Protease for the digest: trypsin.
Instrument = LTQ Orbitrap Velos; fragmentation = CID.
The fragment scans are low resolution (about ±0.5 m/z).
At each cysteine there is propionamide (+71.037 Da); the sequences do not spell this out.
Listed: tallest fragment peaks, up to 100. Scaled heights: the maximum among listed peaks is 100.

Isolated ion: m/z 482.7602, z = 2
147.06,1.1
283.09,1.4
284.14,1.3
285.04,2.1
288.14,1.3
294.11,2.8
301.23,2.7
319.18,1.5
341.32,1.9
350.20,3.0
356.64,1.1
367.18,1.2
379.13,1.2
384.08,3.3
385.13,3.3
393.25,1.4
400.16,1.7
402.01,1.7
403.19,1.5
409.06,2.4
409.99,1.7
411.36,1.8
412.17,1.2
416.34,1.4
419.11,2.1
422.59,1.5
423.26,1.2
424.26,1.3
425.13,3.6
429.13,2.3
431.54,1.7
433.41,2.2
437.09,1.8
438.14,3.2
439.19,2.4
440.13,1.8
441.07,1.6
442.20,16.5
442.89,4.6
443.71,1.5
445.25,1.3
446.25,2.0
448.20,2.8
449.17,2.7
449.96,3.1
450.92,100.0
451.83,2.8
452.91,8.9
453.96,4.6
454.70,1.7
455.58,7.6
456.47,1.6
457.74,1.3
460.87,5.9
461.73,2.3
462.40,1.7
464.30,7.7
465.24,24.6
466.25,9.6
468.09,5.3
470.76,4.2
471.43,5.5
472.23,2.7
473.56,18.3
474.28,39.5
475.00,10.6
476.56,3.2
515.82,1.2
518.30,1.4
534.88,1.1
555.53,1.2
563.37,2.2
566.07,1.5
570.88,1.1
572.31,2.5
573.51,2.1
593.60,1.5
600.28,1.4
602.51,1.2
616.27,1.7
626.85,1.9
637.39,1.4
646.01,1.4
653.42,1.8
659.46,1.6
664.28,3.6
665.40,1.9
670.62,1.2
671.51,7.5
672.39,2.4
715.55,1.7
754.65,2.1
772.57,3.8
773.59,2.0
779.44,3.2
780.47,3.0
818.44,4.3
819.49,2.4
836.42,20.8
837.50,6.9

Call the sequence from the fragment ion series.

The 2+ precursor ion, m/z 482.7602, has neutral mass 963.506 Da.

y ions read from the C-terminal end; the starting point is water plus a proton (19.018):
y2 294.11: +275.09 = possibly C(+71.04) + T, or F + K/Q, or K/Q + M(+15.99) (order not shown)
y4 464.30: +170.19 = possibly A + V, or G + L/I (order not shown)
y5 563.37: +99.07 = V
y7 779.44: +216.07 = possibly D + T, or E + S (order not shown)
y8 836.42: +56.98 = G
Remainder from the last y ion to MH+: 128.09 = K/Q

b ladder from the N-terminus, baseline proton = 1.007:
b(n) 301.23: +300.22 = possibly H + Y, or N + W (order not shown)
b(n) 572.31: +271.08 = possibly C(+71.04) + P, or D + R (order not shown)
b(n) 671.51: +99.20 = V
Interval from the last b ion to the full peptide (MH+ less H2O): 274.99 = possibly C(+71.04) + T, or F + K/Q, or K/Q + M(+15.99) (order not shown)

Across the two ladders, b 301.23 to the complement of y 779.44: 115.15 = D
Across the two ladders, b 301.23 to the complement of y 563.37: 100.92 = T
Across the two ladders, b 572.31 to the complement of y 464.30: 71.09 = A

What the steps support is (K/Q)GDTVAV(275.09 Da); they leave the rest open.

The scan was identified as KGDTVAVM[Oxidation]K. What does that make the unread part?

M[Oxidation]K weighs 275.130, for the gap of 275.09.
Whole peptide: calculated 963.506 Da, measured 963.506.

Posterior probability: 99%
Annotation: 294.11 -> y(2) | 301.23 -> b(3) | 385.13 -> b(4)-NH3 | 446.25 -> y(4)-H2O | 464.30 -> y(4) | 473.56 -> precursor-H2O++ | 563.37 -> y(5) | 572.31 -> b(6) | 671.51 -> b(7) | 672.39 -> b(7) M+1 | 779.44 -> y(7) | 836.42 -> y(8) | 837.50 -> y(8) M+1